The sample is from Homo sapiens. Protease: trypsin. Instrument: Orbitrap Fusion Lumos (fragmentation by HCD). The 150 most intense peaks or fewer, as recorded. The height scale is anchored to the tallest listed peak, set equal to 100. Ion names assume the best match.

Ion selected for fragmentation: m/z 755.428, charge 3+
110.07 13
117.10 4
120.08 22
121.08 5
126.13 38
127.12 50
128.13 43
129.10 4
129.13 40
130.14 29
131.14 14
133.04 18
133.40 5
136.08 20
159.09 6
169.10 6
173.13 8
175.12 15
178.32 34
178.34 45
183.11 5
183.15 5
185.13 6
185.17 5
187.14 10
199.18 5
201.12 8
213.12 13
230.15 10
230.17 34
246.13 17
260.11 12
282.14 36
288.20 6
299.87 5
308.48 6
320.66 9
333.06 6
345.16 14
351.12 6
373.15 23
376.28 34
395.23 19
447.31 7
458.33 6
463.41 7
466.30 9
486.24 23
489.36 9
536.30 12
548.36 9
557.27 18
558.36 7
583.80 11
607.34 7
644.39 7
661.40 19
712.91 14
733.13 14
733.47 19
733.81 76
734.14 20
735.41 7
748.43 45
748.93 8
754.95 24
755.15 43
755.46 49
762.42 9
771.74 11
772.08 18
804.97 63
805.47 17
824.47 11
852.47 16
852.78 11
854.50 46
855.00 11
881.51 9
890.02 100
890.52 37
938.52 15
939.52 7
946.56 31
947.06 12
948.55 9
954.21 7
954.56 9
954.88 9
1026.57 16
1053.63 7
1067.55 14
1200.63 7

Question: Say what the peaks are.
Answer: 175.12 -> y1 +R, 288.20 -> y2 +I, 661.40 -> y5 +PLY, 824.47 -> y6 +Y, 938.52 -> y7 +N, 1067.55 -> y8 +E, 712.91 -> y9^2+ +K(tmt), 748.43 -> y10^2+ +A, 804.97 -> y11^2+ +I, 854.50 -> y12^2+ +V, 890.02 -> y13^2+ +A, 946.56 -> y14^2+ +I, 1026.57 -> y15^2+ +C(cam), 213.12 -> b2 +(ac)-AV, 373.15 -> b3 +C(cam), 486.24 -> b4 +I, 557.27 -> b5 +A, 881.51 -> y13-17^2+, 185.13 -> a2, 345.16 -> a3, 260.11 -> int. VC(cam), 133.04 -> imm(C(cam)), 136.08 -> imm(Y), 230.17 -> whole tag, 126.13 -> tag reporter, 127.12 -> tag reporter, 128.13 -> tag reporter, 129.13 -> tag reporter, 130.14 -> tag reporter, 131.14 -> tag reporter, 748.93 -> y10^2+ isotope, 805.47 -> y11^2+ isotope, 855.00 -> y12^2+ isotope, 890.52 -> y13^2+ isotope, 939.52 -> y7 isotope, 947.06 -> y14^2+ isotope

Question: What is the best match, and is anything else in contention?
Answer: (ac)-AVC(cam)IAVIAK(tmt)ENYPLYIR (0.99)

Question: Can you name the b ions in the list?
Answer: b2, b3, b4 and b5.